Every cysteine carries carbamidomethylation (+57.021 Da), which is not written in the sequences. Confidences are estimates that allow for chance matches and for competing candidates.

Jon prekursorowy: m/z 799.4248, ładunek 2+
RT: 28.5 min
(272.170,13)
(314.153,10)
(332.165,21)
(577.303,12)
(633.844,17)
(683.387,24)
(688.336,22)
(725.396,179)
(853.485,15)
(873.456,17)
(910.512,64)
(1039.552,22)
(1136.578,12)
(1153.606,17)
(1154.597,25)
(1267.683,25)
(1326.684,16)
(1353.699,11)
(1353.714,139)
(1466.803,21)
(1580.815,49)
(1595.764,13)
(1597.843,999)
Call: MISLNEGKPVQEPR (secure, 99%)
PTMs: none; Chemical formula: C68H116N20O22S; Error: +3.5 ppm; Explained intensity: 92%; Neutral mass: 1596.835 Da; Order taken from the database: P9-E12, P13-R14
Peak assignments: 272.170 = y2, 314.153 = b3-H2O, 332.165 = b3, 577.303 = y10++, 633.844 = y11++, 688.336 = b6, 725.396 = y6, 853.485 = y7, 873.456 = b8, 910.512 = y8, 1039.552 = y9, 1136.578 = y10-NH3, 1153.606 = y10, 1326.684 = b12, 1353.714 = y12, 1466.803 = y13, 1597.843 = prec

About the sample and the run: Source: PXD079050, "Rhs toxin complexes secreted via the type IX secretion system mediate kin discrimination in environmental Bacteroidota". The sample comes from Chryseobacterium nematophagum. Sample details: material: culture supernatant (secreted proteins); time: overnight culture; extract: TCA precipitation. The sample was digested using trypsin. Spectra from timsTOF HT.